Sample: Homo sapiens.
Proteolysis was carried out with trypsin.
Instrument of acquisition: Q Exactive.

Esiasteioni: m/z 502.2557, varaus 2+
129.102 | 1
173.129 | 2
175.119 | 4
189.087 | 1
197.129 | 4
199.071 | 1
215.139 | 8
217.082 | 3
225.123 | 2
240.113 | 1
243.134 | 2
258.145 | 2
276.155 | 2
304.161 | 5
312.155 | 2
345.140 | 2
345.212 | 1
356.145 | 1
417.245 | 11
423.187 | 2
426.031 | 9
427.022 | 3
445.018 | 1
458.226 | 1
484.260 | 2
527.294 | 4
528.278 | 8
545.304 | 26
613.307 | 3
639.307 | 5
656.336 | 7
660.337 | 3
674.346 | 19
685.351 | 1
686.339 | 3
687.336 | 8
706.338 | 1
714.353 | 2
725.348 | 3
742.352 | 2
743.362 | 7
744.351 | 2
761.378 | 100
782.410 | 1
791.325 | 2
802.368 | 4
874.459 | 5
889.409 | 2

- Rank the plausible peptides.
  1) ELSEQIQ(+0.98)R - 0.99

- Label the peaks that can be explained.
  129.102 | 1 unknown
173.129 | 2 unknown
175.119 | 4 y1
189.087 | 1 int. SE-CO
197.129 | 4 unknown
199.071 | 1 int. SE-H2O
215.139 | 8 a2
217.082 | 3 int. SE
225.123 | 2 b2-H2O
240.113 | 1 unknown
243.134 | 2 b2
258.145 | 2 unknown
276.155 | 2 unknown
304.161 | 5 y2
312.155 | 2 b3-H2O
345.140 | 2 int. SEQ
345.212 | 1 unknown
356.145 | 1 unknown
417.245 | 11 y3
423.187 | 2 unknown
426.031 | 9 unknown
427.022 | 3 unknown
445.018 | 1 unknown
458.226 | 1 int. LSEQ
484.260 | 2 unknown
527.294 | 4 y4-H2O
528.278 | 8 y4-NH3
545.304 | 26 y4
613.307 | 3 unknown
639.307 | 5 unknown
656.336 | 7 y5-H2O
660.337 | 3 unknown
674.346 | 19 y5
685.351 | 1 unknown
686.339 | 3 unknown
687.336 | 8 unknown
706.338 | 1 unknown
714.353 | 2 unknown
725.348 | 3 unknown
742.352 | 2 unknown
743.362 | 7 y6-H2O
744.351 | 2 y6-NH3
761.378 | 100 y6
782.410 | 1 unknown
791.325 | 2 unknown
802.368 | 4 unknown
874.459 | 5 y7
889.409 | 2 unknown

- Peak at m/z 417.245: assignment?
  The signal at m/z 417.245 is annotated y3: the last 3 residues (IQR), charge 1+.

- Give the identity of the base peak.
  The peak at m/z 761.378 belongs to y6, i.e. the last 6 residues (SEQIQR), charge 1+.

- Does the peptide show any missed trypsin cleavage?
  The peptide contains none.